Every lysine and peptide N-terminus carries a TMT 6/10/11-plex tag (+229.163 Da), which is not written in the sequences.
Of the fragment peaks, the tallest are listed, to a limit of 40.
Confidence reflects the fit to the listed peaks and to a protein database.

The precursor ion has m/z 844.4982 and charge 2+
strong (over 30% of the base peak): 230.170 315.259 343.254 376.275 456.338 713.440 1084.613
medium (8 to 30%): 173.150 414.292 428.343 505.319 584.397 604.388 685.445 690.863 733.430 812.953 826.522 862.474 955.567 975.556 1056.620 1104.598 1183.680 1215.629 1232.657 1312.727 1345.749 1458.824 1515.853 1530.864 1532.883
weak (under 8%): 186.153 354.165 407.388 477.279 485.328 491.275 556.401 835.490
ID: LIQELEEVEK
Reliability: 99%
Formula: C70[13C]8H132N14[15N]2O24
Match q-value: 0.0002
Order taken from the database: none
Interpreted peaks:
230.170 → intact tag
315.259 → a1
343.254 → b1
376.275 → y1
428.343 → a2
456.338 → b2
505.319 → y2
556.401 → a3
584.397 → b3
604.388 → y3
685.445 → a4
713.440 → b4
733.430 → y4
826.522 → b5
835.490 → prec-H2O++
862.474 → y5
955.567 → b6
975.556 → y6
1056.620 → a7
1084.613 → b7
1104.598 → y7
1183.680 → b8
1215.629 → y8-NH3
1232.657 → y8
1312.727 → b9
1345.749 → y9

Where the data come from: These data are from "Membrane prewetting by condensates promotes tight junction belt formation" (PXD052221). Origin (species): Canis lupus familiaris. Sample conditions: strain: MDCK-II. The digestion used trypsin. Instrument | Orbitrap Fusion Lumos.